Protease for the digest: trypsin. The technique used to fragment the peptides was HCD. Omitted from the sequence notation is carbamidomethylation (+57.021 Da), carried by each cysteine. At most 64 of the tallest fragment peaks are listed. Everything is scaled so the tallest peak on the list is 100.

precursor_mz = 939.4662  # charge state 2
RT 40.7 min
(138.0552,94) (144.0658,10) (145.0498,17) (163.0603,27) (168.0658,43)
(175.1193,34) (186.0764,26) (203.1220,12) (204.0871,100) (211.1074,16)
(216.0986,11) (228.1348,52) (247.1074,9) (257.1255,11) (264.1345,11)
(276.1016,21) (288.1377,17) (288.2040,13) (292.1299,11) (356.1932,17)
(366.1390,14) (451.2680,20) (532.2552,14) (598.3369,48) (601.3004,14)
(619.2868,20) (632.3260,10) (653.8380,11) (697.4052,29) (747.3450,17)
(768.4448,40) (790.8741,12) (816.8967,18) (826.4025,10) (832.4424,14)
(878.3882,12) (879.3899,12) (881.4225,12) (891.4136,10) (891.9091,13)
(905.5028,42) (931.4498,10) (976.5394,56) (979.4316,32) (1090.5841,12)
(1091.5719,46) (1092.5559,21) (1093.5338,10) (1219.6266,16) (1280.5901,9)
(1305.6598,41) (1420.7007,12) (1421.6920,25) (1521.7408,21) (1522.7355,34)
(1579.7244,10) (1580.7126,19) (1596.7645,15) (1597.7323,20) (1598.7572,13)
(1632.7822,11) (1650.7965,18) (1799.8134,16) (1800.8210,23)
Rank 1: VQQTDSQNAHAVFYLR with an M+1 precursor [fairly high]
Molecular formula: C82H125N25O26 | Intensity explained: 35% | Backbone bonds with an ion: 12 of 15 | Observed mass: 1876.918 Da (M+1 peak)
Explained peaks:
175.12: y1+
211.11: b2-NH3+
228.13: b2+
288.20: y2+
356.19: b3+
451.27: y3+
598.34: y4+
697.41: y5+
768.44: y6+
816.90: y14-NH3++
905.50: y7+
976.54: y8+
1090.58: y9+
1420.70: y12+
1421.69: y12+ M+1
1521.74: y13+
1522.74: y13+ M+1
1632.78: y14-NH3+